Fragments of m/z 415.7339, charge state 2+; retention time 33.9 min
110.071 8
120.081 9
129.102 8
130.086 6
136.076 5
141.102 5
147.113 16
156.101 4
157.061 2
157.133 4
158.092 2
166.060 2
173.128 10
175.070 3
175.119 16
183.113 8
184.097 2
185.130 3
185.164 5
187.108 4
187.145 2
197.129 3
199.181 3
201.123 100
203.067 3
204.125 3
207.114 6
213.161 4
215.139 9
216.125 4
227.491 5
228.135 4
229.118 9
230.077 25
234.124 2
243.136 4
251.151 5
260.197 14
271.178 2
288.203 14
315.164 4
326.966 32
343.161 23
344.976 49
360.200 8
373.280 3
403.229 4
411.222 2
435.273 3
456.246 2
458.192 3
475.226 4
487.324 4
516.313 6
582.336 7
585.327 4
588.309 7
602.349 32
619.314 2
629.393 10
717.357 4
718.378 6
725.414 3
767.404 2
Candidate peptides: {"DLDNLIK": 0.50, "DLDNILK": 0.50}
Measured neutral mass: 829.453 Da
Fragment assignments for the leading candidate: 201.123 (a2), 602.349 (y5), 343.161 (int LDN), 147.113 (y1), 260.197 (y2), 229.118 (b2), 129.102 (y1-H2O), 130.086 (y1-NH3), 487.324 (y4), 585.327 (y5-NH3), 373.280 (y3), 458.192 (b4), 456.246 (int LDNL)

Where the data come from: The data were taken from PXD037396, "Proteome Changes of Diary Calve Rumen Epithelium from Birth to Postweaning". The origin of the sample is Bos taurus. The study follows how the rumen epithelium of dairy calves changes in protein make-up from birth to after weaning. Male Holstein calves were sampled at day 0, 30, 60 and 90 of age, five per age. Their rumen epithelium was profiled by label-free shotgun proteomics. Experimental condition: strain: Holstein; material: rumen epithelium. Digestion protease: trypsin. The fragmentation method was HCD, and the measurements were made on Q Exactive HF.